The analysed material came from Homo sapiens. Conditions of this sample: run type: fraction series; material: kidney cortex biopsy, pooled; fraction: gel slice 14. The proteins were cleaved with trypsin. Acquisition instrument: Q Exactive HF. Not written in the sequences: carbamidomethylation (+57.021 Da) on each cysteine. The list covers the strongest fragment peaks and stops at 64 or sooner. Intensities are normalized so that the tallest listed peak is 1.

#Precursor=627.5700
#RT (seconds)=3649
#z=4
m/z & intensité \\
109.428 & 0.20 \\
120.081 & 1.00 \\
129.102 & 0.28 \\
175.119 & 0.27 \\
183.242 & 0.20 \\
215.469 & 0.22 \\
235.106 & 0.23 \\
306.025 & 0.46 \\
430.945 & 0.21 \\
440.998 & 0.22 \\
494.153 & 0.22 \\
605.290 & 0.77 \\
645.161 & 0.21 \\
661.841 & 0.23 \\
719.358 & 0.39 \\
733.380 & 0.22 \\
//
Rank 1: LNEHFLNTTDFLDTIKSN[+0.9840]LDR (prob. 80%); alternatively another sequence or form (prob. 20%)
Peak identities: imm. F (120.081) | y1+ (175.119) | y5+ (605.290) | y11++ (661.841) | y12++ (719.358) | y6+ (733.380)